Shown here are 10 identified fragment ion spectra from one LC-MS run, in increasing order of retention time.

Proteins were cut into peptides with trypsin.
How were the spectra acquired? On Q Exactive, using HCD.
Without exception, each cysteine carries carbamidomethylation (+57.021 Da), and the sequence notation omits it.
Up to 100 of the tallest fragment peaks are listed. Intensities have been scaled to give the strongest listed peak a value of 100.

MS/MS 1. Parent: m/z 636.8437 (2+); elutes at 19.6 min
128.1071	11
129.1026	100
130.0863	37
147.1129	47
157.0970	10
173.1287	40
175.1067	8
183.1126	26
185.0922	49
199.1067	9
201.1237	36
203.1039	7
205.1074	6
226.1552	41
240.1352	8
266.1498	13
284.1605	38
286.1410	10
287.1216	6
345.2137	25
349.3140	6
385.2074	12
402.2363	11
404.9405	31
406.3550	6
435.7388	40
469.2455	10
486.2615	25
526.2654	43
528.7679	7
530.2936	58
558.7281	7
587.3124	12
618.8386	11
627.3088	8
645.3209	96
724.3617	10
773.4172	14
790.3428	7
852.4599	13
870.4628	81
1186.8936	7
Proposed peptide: VTTTPKN(deam)GAGPTK, probability 0.99
Assignments:
129.10  y1-H2O
645.32  y7
870.46  y9
530.29  y6
185.09  internal TT-H2O
147.11  y1
526.27  internal PKN(deam)GAG
226.16  internal PK
173.13  a2
435.74  y9++
284.16  b3-H2O
130.09  y1-NH3
201.12  b2
183.11  b2-H2O
345.21  y3
486.26  y10++
773.42  y8
852.46  y9-H2O
587.31  y12++
385.21  b4-H2O
402.24  y4
199.11  internal TP
175.11  internal TT-CO
627.31  y7-H2O
203.10  internal TT

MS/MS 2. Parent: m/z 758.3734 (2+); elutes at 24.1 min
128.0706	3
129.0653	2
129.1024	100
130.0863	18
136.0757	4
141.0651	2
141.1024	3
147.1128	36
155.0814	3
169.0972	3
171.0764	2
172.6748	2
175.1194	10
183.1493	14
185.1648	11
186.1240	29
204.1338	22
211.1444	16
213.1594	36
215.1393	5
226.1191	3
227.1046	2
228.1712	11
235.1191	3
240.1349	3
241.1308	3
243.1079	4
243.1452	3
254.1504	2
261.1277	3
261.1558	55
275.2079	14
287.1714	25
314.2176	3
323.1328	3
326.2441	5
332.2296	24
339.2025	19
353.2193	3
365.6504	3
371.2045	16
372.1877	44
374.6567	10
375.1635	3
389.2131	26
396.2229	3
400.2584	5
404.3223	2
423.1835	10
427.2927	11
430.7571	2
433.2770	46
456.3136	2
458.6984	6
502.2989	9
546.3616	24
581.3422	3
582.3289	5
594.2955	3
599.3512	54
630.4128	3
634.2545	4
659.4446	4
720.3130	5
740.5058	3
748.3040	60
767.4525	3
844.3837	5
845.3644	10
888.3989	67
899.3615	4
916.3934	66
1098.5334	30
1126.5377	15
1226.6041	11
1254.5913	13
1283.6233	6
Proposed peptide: TRECSNPAPLQGGK selected as M+1, probability 0.99
Assignments:
129.10  y1-H2O
888.40  a8
916.39  b8
748.30  b6
261.16  y3
599.35  y6
372.19  y4-NH3
147.11  y1
1098.53  a10
186.12  y2-H2O
389.21  y4
204.13  y2
339.20  internal PLQ
130.09  y1-NH3
211.14  internal PL
371.20  y4-H2O
1126.54  b10
183.15  internal PL-CO
1254.59  b11
845.36  b7
423.18  b7++
502.30  y5
458.70  b8++
720.31  a6
582.33  y6-NH3
899.36  b8-NH3
634.25  b5
243.11  internal QGG
396.22  internal PLQG
141.10  internal PA-CO
767.45  y8
241.13  b2-NH3
169.10  internal PA
243.15  y3-H2O

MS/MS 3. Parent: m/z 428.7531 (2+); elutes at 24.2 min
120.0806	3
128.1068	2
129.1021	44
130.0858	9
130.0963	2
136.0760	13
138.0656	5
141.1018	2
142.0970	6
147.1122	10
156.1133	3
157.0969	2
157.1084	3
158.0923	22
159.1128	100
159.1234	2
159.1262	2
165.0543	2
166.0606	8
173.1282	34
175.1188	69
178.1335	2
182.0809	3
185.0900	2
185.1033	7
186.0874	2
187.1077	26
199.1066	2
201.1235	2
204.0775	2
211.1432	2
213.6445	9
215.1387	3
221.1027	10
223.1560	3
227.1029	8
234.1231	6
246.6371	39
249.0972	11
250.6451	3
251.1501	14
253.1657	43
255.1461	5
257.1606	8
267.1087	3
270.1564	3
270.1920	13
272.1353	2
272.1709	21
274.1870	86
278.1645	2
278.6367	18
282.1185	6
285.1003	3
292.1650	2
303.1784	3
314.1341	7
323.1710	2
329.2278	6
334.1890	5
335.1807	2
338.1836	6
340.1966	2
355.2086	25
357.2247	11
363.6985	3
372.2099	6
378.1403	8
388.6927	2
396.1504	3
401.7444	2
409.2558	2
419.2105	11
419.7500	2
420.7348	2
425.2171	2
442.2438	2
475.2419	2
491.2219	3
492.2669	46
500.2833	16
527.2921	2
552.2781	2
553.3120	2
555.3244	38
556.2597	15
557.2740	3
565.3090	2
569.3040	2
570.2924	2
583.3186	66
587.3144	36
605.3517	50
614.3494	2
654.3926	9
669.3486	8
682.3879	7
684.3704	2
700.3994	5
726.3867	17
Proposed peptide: IRSPEVR, probability 0.95
Assignments:
274.19  y2
175.12  y1
583.32  b5
253.17  b2-NH3
555.32  a5
587.31  y5
158.09  y1-NH3
726.39  y6-NH3
500.28  y4
270.19  b2
357.22  b3
654.39  a6
257.16  y2-NH3
682.39  b6
314.13  internal SPE
329.23  a3
372.21  y6++
363.70  y6-NH3++
250.65  y4++
157.11  y1-H2O
565.31  b5-H2O
419.75  precursor-H2O++
292.17  b5++
570.29  y5-NH3
569.30  y5-H2O
340.20  b3-NH3

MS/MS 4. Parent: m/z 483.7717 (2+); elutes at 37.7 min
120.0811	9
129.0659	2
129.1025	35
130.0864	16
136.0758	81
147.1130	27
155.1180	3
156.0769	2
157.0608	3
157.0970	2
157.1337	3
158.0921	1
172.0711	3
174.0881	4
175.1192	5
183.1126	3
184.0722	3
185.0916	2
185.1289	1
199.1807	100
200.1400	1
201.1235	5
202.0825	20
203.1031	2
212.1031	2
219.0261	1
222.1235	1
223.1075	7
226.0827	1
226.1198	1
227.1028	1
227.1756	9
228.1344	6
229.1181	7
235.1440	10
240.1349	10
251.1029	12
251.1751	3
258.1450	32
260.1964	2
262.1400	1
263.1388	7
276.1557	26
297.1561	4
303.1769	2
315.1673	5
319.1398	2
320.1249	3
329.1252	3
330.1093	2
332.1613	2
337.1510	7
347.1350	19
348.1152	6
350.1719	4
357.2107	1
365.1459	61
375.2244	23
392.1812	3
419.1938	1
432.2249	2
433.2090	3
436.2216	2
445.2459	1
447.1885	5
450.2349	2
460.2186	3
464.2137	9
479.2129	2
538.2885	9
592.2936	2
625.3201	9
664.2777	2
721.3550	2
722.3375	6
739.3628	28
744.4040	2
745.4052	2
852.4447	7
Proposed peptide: LINSYVEK selected as M+1, probability 0.99
Assignments:
199.18  a2
136.08  Y immonium
365.15  internal NSY
129.10  y1-H2O
258.15  y2-H2O
739.36  y6
147.11  y1
276.16  y2
375.22  y3
202.08  internal NS
347.14  internal NSY-H2O
130.09  y1-NH3
251.10  internal SY
235.14  internal YV-CO
227.18  b2
538.29  y4
625.32  y5
464.21  internal NSYV
223.11  internal SY-CO
263.14  internal YV
229.12  internal VE
852.44  y7
722.34  y6-NH3
228.13  internal IN
201.12  internal VE-CO
315.17  internal INS
350.17  internal SYV
174.09  internal NS-CO
297.16  internal INS-H2O
184.07  internal NS-H2O
392.18  internal YVE
332.16  internal SYV-H2O
721.36  y6-H2O
479.21  internal SYVE
357.21  y3-H2O
200.14  internal IN-CO

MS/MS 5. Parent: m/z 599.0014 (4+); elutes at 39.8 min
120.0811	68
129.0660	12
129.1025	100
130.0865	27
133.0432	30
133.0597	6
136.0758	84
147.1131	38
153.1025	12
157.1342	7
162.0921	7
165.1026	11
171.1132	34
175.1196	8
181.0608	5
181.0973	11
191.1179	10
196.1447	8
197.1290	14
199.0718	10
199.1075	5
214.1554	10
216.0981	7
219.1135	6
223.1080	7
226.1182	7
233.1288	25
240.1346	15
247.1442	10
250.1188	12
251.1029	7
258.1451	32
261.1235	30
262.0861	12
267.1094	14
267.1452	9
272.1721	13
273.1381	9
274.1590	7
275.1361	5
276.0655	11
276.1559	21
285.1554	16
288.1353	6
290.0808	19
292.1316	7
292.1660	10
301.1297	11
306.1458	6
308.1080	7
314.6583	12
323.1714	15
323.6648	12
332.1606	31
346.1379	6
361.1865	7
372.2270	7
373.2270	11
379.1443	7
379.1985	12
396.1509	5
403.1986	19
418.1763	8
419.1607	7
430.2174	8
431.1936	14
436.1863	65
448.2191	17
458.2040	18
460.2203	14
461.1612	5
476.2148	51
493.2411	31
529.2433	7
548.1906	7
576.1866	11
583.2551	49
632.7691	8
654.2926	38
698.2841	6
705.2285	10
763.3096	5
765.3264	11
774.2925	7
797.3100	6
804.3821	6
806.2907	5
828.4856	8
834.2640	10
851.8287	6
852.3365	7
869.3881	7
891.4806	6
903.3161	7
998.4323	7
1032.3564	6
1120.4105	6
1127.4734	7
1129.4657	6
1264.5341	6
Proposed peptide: KYSNPTN(deam)CYHEESQAFCEK, probability 0.95
Assignments:
129.10  y1-H2O
136.08  Y immonium
120.08  F immonium
436.19  y3
476.21  b4-NH3
583.26  y4
654.29  y5
147.11  y1
171.11  internal PT-CO
258.15  y2-H2O
493.24  b4
133.04  C(cam) immonium
130.09  y1-NH3
276.16  y2
290.08  internal CE
267.11  internal HE
262.09  internal CE-CO
379.20  b3
765.33  y6-NH3
576.19  internal N(deam)CYH
276.07  internal N(deam)C
301.13  internal YH
181.10  b3-H2O++
191.12  internal AF-CO
292.17  b2
418.18  y3-H2O
632.77  y10++
216.10  internal SQ
379.14  internal AFC
998.43  y8
308.11  internal FC
419.16  y3-NH3
274.16  b2-H2O
251.10  internal YS
361.19  b3-H2O
852.34  y13++ isotope
869.39  y7
774.29  internal PTN(deam)CYH
292.13  y4++
223.11  internal YS-CO
1127.47  y9
698.28  b11++
1264.53  y10
219.11  internal AF
1129.47  b9
851.83  y13++
461.16  internal CYH
199.11  internal PT
275.14  b2-NH3
396.15  internal HEE

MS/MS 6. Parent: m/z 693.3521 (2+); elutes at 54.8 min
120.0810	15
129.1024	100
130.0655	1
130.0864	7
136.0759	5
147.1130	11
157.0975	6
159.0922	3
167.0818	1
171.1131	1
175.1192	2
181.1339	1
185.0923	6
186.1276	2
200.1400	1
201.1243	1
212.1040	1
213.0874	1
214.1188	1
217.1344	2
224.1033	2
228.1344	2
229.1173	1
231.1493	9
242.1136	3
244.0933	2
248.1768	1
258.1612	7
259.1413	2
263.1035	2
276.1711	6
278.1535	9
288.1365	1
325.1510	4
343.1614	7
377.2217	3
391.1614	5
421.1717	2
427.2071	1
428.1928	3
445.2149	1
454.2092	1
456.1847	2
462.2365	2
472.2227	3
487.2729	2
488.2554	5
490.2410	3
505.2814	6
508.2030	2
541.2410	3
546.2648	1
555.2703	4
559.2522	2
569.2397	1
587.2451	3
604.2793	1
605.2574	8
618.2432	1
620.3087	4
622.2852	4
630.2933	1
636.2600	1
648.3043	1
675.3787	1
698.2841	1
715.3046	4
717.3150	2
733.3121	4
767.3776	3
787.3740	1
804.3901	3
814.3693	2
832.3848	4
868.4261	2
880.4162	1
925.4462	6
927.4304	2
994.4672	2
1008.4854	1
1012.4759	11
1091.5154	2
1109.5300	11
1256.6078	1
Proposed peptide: KFPSGTFDQVMK selected as M+1, probability 0.99
Assignments:
129.10  y1-H2O
120.08  F immonium
1109.53  y10
147.11  y1
1012.48  y9
278.15  y2
605.26  internal PSGTFD
130.09  y1-NH3
258.16  b2-H2O
343.16  internal DQV
276.17  b2
925.45  y8
505.28  y4
488.26  y4-NH3
391.16  internal FDQ
620.31  y5
555.27  y10++
377.22  y3
767.38  y6
242.11  internal PSG
259.14  b2-NH3
487.27  y4-H2O
224.10  internal PSG-H2O
421.17  internal GTFD
994.47  y9-H2O
868.43  y7
1091.52  y10-H2O
1008.49  b9
546.26  y10-H2O++
1256.61  y11
880.42  b8
248.18  a2

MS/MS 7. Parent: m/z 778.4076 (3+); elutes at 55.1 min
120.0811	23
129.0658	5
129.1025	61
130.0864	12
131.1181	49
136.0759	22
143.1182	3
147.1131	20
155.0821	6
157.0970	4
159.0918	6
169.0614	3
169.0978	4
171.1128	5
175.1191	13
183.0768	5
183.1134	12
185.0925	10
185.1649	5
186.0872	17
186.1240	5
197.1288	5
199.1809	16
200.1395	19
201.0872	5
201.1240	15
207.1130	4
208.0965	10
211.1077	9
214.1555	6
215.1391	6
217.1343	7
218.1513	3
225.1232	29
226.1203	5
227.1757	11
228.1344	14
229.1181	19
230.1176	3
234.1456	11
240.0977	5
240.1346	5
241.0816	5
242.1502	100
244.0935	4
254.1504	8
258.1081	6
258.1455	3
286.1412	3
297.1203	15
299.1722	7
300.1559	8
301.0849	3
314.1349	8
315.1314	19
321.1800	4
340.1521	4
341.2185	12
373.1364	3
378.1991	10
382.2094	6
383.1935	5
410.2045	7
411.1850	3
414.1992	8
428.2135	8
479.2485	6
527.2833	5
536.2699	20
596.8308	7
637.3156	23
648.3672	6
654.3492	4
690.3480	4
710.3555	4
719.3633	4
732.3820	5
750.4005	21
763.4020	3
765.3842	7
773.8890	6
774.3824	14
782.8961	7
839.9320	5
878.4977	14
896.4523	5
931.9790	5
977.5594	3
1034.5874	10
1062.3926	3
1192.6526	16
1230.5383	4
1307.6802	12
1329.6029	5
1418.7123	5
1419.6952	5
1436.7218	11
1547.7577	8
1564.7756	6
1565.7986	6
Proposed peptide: LQVEANIQEDGTGVKLTGTGSSK selected as M+1, probability 0.99
Assignments:
242.15  b2
129.10  y1-H2O
225.12  b2-NH3
637.32  y7
750.40  y8
147.11  y1
536.27  y6
229.12  internal VE
200.14  internal QV-CO
315.13  internal EAN
186.09  internal AN
1192.65  y13
297.12  internal EAN-H2O
201.12  internal VE-CO
878.50  y9
774.38  y16-NH3++
228.13  internal QV
1307.68  y14
341.22  b3
130.09  y1-NH3
234.15  y2
1436.72  y15
378.20  y4
1034.59  y11
211.11  internal VE-H2O
428.21  internal QVEA
1547.76  y16-NH3
414.20  internal VEAN
300.16  internal VEA
299.17  internal ANI
596.83  y13++
782.90  y16++
214.16  a2
258.11  internal QE
479.25  y5
215.14  internal LT
773.89  y16-H2O++
1564.78  y16
1565.80  b15-NH3
240.13  internal TGV-H2O
896.45  y18++
197.13  internal LT-H2O
931.98  y19++
201.09  internal EA
183.08  internal EA-H2O
1419.70  y15-NH3
240.10  internal QE-H2O
732.38  y8-H2O
839.93  b16-NH3++
1418.71  y15-H2O
157.10  internal GV
321.18  y3
710.36  y15-NH3++
654.35  y14++
258.15  internal TGV
977.56  y10
373.14  internal QED

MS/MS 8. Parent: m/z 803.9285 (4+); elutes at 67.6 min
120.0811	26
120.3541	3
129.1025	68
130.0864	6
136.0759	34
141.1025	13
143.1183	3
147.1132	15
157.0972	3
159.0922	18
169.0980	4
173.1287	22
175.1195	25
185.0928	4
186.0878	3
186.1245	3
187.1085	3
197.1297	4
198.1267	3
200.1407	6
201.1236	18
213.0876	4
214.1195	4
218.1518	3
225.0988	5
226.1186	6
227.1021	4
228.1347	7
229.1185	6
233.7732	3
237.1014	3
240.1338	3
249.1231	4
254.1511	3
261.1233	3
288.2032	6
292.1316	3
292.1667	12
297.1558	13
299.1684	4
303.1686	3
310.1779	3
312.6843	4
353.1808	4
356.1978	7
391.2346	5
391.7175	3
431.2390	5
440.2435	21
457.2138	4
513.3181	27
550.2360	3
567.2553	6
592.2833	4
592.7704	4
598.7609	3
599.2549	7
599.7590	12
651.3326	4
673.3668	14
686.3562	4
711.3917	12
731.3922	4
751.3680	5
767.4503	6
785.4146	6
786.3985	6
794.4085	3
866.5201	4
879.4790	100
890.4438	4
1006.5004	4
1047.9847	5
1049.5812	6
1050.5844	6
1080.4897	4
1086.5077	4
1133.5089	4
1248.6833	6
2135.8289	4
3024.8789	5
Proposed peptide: YKVENCLVNKVNLGFSPAQGLPASHAQLR selected as M+2, probability 0.90
Assignments:
879.48  y8
136.08  Y immonium
120.08  F immonium
175.12  y1
440.24  y8++
201.12  internal VE-CO
673.37  y13++
297.16  internal PAQ
141.10  internal PA-CO
711.39  y6
292.17  b2
356.20  y6++
228.13  internal NL
1050.58  y10 isotope
288.20  y2
1248.68  y12
1049.58  y10
229.12  internal VE
200.14  internal NL-CO
391.23  b3
431.24  y8-H2O++
225.10  internal SH
1006.50  b8
169.10  internal PA
592.28  internal PASHAQ
214.12  internal VN
312.68  y5++
185.09  internal SP
186.09  internal QG
157.10  internal SP-CO
186.12  internal VN-CO
391.72  y7++
292.13  internal GFS

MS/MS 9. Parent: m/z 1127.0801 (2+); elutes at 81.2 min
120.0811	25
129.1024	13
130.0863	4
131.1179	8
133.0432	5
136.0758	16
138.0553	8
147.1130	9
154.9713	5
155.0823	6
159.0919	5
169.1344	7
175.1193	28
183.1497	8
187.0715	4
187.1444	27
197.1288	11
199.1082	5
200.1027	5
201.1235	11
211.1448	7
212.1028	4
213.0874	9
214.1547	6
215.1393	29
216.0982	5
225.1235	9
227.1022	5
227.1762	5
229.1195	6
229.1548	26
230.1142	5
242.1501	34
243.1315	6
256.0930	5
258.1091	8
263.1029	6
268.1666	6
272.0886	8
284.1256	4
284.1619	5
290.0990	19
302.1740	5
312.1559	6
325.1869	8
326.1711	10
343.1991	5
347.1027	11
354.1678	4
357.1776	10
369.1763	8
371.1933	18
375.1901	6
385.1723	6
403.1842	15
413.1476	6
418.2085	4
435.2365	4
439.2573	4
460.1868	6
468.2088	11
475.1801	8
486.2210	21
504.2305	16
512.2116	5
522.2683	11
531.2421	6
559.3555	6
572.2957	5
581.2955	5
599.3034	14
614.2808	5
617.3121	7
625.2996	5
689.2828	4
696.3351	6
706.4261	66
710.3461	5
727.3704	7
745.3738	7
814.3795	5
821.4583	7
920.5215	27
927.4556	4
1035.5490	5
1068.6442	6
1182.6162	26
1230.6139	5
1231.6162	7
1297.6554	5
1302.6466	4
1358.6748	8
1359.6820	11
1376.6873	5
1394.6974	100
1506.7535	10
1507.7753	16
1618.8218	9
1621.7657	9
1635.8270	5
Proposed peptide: TLSSDIQIPDFDVDFGTILR selected as M+1, probability 0.99
Assignments:
1394.70  y12
706.43  y6
242.15  internal IQ
215.14  b2
175.12  y1
187.14  a2
920.52  y8
1182.62  y10
120.08  F immonium
486.22  b5-H2O
290.10  internal SSD
371.19  b4-H2O
504.23  b5
1507.78  y13
403.18  internal LSSD
599.30  b6-H2O
201.12  internal LS
197.13  b2-H2O
357.18  internal DIQ
326.17  internal IPD
1618.82  y14-NH3
213.09  internal PD
272.09  internal SSD-H2O
475.18  internal PDFD
183.15  internal IP-CO
821.46  y7
727.37  b7-H2O
211.14  internal IP
617.31  b6
745.37  b7
229.12  internal DI
559.36  y5
214.15  internal IQ-CO
263.10  internal DF
1035.55  y9
302.17  b3
1635.83  y14
1376.69  y12-H2O
227.18  internal IL
284.16  b3-H2O
1297.66  y11
689.28  internal PDFDVD

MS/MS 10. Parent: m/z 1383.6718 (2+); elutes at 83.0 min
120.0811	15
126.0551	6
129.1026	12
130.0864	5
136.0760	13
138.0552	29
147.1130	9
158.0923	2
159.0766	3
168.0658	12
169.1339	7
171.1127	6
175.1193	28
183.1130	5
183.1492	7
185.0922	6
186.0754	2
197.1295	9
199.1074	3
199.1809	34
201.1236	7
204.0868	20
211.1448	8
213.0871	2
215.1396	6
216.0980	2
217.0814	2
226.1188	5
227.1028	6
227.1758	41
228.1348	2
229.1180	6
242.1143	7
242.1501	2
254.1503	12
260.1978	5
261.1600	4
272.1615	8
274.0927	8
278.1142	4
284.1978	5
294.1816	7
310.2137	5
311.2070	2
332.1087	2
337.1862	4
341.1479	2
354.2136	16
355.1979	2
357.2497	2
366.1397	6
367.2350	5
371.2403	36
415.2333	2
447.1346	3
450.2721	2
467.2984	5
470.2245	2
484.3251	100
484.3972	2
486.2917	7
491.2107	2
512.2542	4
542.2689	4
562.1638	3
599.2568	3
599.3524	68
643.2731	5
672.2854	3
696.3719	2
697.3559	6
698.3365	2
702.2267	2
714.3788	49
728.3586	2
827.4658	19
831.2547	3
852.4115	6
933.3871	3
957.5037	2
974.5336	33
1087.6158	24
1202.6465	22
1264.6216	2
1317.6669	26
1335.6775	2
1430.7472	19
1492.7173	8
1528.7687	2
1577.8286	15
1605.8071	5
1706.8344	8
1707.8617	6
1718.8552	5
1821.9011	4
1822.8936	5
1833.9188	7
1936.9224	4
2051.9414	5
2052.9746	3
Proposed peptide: LLLGTTDDDDEFLDDIFLDDLPVR selected as M+1, probability 0.99
Assignments:
484.33  y4
599.35  y5
714.38  y6
227.18  b2
371.24  y3
199.18  a2
974.53  y8
175.12  y1
1317.67  y11
1087.62  y9
1202.65  y10
827.47  y7
1430.75  y12
354.21  y3-NH3
1577.83  y13
120.08  F immonium
254.15  internal LGT-H2O
197.13  internal PV
211.14  internal LP
272.16  internal LGT
201.12  internal LD-CO
183.15  internal LP-CO
169.13  internal PV-CO
697.36  y6-NH3
229.12  internal LD
171.11  internal LG
1822.89  y15 isotope
310.21  internal LPV
467.30  y4-NH3
284.20  internal LLG
1821.90  y15
261.16  internal FL
1936.92  y16
159.08  internal GT
447.13  internal TDDD
696.37  y6-H2O
332.11  internal TDD
217.08  internal TD
491.21  internal FLDD
158.09  y1-NH3
957.50  y8-NH3